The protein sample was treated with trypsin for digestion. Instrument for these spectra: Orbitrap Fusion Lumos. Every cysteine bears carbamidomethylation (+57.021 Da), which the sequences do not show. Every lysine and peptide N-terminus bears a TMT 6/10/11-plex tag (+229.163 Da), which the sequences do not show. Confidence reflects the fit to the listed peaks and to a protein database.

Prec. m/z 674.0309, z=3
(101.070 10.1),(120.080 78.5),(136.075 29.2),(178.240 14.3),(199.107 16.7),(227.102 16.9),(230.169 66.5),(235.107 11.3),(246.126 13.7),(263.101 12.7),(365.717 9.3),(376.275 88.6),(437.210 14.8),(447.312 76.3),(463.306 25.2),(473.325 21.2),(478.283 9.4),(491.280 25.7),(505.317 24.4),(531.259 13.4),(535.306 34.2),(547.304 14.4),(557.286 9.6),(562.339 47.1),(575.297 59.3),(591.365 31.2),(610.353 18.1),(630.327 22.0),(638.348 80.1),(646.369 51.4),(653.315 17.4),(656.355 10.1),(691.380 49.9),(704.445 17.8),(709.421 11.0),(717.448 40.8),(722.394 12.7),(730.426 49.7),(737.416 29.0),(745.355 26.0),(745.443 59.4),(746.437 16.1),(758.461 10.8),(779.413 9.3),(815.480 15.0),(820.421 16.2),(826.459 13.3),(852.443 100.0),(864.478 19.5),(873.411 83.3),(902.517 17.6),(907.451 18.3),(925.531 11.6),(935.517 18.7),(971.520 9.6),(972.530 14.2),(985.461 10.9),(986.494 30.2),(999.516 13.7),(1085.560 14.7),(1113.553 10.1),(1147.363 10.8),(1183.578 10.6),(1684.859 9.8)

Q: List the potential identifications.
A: GEDVDQLVACIQSK
ID confidence: 0.99

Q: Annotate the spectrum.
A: 376.28 (y1) | 463.31 (y2) | 591.37 (y3) | 704.45 (y4) | 864.48 (y5) | 935.52 (y6) | 531.26 (b3) | 630.33 (b4) | 745.36 (b5) | 873.41 (b6) | 986.49 (b7) | 1085.56 (b8) | 101.07 (imm(Q)) | 230.17 (whole tag)

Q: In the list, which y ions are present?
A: y1, y2, y3, y4, y5 and y6.

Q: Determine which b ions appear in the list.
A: b3, b4, b5, b6, b7 and b8.

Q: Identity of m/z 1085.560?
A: m/z 1085.560 represents b8, namely the first 8 residues (GEDVDQLV), charge 1+.